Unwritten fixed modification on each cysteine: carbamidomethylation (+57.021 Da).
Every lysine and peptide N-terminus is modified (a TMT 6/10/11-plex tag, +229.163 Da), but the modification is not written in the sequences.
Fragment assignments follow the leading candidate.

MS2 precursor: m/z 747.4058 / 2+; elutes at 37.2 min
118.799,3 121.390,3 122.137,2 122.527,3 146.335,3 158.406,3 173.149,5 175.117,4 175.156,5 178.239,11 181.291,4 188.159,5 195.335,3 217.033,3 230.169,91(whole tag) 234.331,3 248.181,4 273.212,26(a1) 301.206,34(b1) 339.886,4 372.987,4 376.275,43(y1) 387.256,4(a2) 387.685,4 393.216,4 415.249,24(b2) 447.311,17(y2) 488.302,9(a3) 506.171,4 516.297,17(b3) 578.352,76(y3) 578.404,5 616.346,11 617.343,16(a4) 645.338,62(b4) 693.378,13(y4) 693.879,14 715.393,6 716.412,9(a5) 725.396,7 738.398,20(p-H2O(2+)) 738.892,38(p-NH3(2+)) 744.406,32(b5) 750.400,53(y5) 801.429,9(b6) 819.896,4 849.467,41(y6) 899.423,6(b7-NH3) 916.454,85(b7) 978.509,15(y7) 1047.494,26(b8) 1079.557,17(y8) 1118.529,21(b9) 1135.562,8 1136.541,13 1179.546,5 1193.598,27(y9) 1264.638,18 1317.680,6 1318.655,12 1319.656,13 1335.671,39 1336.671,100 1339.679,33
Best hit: ANTEVGDMAK [confident]
Error: +0.6 ppm
Explained intensity: 69%
Protein: Adenylate kinase 4, mitochondrial (AK4, A0ABI7YM48)
Residues: 46-55
Protein's organism: Felis catus
Residues the ladder does not order: none

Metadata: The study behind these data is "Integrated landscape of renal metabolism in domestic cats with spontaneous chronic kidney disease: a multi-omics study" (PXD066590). Source organism: Felis catus. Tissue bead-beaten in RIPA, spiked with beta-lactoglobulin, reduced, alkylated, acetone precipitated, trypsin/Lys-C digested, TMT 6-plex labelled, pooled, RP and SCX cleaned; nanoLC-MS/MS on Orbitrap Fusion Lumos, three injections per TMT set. The sample: material: kidney cortex. The digesting enzyme was trypsin. Data were collected on Orbitrap Fusion Lumos.